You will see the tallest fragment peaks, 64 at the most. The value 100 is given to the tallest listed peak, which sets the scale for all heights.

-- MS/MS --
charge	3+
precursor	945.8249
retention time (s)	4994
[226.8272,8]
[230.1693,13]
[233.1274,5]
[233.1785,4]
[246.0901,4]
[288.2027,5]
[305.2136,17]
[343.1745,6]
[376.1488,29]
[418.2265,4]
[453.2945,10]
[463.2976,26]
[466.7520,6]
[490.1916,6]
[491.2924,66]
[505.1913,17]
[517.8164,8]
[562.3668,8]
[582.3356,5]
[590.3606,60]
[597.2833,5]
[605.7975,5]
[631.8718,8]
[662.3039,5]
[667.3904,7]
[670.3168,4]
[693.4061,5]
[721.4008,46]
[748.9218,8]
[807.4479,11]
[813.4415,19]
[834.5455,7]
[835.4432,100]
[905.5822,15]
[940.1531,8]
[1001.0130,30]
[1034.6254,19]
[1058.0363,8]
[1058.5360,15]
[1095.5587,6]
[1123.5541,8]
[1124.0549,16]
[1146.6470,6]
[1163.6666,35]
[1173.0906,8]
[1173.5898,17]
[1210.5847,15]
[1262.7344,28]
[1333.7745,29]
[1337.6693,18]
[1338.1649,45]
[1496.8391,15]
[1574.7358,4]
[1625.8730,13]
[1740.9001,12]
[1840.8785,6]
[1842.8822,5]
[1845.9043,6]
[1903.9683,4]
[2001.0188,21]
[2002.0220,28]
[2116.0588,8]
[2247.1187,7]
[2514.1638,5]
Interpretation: (tmtpro)-WVMNPYDEYAVEEANK(tmtpro)LR - 0.99
Formula: C116[13C]14H197N27[15N]4O37S
Calculated monoisotopic mass: 2834.4558 Da
Mass error: -1.0 ppm
Cleavages seen: 15 of 17
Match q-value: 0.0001
Order not fixed by the main ion series: N15-K16, L17-R18
Fragment matches:
mz,ion
288.2027,y2
834.5455,y4
905.5822,y5
453.2945,y5++
1034.6254,y6
517.8164,y6++
1163.6666,y7
582.3356,y7++
1262.7344,y8
631.8718,y8++
1333.7745,y9
667.3904,y9++
1496.8391,y10
748.9218,y10++
1625.8730,y11
813.4415,y11++
1740.9001,y12
1903.9683,y13
2001.0188,y14
1001.0130,y14++
1058.0363,y15++
1123.5541,y16++
1173.0906,y17++
491.2924,b1
590.3606,b2
721.4008,b3
835.4432,b4
1095.5587,b6
1210.5847,b7
1146.6470,y7-NH3
463.2976,a1
562.3668,a2
693.4061,a3
807.4479,a4
940.1531,parent-NH3+++
246.0901,MN internal
376.1488,PYD internal
490.1916,NPYD internal
505.1913,PYDE internal
305.2136,cleaved tag
1058.5360,y15++ isotope
1124.0549,y16++ isotope
1173.5898,y17++ isotope
2002.0220,y14 isotope

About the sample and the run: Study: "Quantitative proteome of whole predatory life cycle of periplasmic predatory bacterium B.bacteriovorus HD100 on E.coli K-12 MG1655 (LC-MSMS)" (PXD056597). Organism: Bdellovibrio bacteriovorus HD100. Cell pellets boiled in SDS/DTT, SP3 cleanup, trypsin digestion, TMTpro 18-plex labelling with pooled reference, high-pH reversed-phase prefractionation into 9 pools, nano-LC C18 DDA on Orbitrap with HCD. Experimental condition: strain: HD100 and K-12 MG1655; material: cell pellet; genotype: wild type; medium: Ca/HEPES buffer. Digestion protease: trypsin. Analysis was carried out on Orbitrap Fusion Lumos.